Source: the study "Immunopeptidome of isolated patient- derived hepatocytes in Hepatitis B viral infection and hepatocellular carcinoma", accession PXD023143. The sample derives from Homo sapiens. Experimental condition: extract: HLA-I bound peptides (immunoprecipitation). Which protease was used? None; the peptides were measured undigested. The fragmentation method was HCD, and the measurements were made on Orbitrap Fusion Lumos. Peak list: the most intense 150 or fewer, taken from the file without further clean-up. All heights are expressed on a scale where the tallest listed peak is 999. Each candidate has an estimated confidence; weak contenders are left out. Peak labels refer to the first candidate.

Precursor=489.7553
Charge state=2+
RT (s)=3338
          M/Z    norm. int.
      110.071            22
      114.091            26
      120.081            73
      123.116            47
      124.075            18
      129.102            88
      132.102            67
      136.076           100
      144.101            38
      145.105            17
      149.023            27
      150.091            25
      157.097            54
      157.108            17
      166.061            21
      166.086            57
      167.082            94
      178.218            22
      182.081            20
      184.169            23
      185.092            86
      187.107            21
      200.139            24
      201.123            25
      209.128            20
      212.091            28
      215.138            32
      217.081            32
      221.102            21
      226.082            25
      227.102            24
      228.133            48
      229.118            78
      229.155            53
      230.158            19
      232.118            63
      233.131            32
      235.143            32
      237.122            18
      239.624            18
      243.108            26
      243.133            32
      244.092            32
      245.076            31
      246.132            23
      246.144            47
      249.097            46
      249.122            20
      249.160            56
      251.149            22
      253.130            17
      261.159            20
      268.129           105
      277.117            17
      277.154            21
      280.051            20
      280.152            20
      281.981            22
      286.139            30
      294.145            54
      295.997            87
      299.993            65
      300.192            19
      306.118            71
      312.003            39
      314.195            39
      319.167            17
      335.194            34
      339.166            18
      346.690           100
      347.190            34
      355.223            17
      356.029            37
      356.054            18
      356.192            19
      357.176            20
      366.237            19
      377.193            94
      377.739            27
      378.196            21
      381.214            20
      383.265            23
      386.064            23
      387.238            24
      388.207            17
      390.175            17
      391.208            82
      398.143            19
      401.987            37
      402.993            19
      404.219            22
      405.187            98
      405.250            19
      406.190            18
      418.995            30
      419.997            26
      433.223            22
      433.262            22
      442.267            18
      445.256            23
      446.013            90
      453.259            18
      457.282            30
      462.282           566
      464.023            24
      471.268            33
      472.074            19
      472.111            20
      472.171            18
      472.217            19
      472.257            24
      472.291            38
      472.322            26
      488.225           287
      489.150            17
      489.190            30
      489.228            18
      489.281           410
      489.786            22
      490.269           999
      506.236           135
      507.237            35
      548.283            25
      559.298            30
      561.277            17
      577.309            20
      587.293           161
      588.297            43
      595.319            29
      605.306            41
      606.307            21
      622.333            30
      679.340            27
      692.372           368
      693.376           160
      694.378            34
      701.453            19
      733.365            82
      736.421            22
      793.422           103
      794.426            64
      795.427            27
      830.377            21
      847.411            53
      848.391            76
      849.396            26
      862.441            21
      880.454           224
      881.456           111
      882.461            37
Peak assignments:
y_1+ +L: 132.102
y_2+ +N: 246.144
b_2+ +[Gln->pyro-Glu]-QH: 249.097
b_3+ +G: 306.118
b_4+ +V: 405.187
b_5+ +T: 506.236
b_6+ +V: 605.306
b_7+ +Q: 733.365
b_8+ +N: 847.411
y_1-H2O+: 114.091
y_2-H2O+: 228.133
y_2-NH3+: 229.118
y_3-H2O+: 356.192
y_3-NH3+: 357.176
b_6-H2O+: 587.293
b_6-H2O++: 294.145
b_8-NH3+: 830.377
a_2+: 221.102
a_4+: 377.193
a_6+: 577.309
imm(H): 110.071
a_4+ isotope: 378.196
b_4+ isotope: 406.190
b_5+ isotope: 507.237
b_6-H2O+ isotope: 588.297
b_6+ isotope: 606.307
Hits:
1) [Gln->pyro-Glu]-QHGVTVQNL (confident, 99%)
Mods: cyclisation to pyroglutamate on the N-terminus
Monoisotopic mass: 977.4930 Da
Error: +3.1 ppm
Cleavages seen: 7 of 8
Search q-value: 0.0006
Protein: Phosphorylase b kinase regulatory subunit alpha, liver isoform (PHKA2, P46019)
Taxon: Homo sapiens
Residues the ladder does not order: Q1-H2